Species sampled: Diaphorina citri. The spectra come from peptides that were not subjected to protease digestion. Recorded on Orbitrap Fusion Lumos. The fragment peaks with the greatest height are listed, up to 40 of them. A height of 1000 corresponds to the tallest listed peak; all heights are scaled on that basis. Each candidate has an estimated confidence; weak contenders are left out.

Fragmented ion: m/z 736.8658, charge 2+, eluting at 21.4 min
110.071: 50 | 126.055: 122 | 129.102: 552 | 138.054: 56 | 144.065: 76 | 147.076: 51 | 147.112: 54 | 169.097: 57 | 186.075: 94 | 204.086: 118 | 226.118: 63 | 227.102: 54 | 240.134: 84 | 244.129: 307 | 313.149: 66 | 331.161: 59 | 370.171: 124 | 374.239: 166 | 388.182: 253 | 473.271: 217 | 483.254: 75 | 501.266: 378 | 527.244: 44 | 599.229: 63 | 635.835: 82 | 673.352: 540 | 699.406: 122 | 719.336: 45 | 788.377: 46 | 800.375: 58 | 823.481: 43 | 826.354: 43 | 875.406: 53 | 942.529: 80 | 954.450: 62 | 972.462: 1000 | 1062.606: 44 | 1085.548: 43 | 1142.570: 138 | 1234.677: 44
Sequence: SDKGLPSDPSDGGIK - 0.99
Mods: none
Precursor mass error: +1.1 ppm
Share of listed intensity explained: 78%
Bonds covered: 9 of 14
Protein: Protein TFG isoform X1 (LOC103506133, A0A1S3CVP0)
Residues: 195-209
Species: Diaphorina citri
Precursor neutral mass: 1471.717 Da
Ions assigned: {"147.112": "y1 +K", "374.239": "y4 +GGI", "673.352": "y7 +PSD", "788.377": "y8 +D", "875.406": "y9 +S", "972.462": "y10 +P", "1085.548": "y11 +L", "1142.570": "y12 +G", "635.835": "y13²⁺ +K", "331.161": "b3 +SDK", "388.182": "b4 +G", "501.266": "b5 +L", "800.375": "b8 +PSD", "129.102": "y1-H2O", "954.450": "y10-H2O", "313.149": "b3-H2O", "370.171": "b4-H2O", "483.254": "b5-H2O", "473.271": "a5", "244.129": "internal DK", "527.244": "internal PSDGGI", "599.229": "internal PSDPSD"}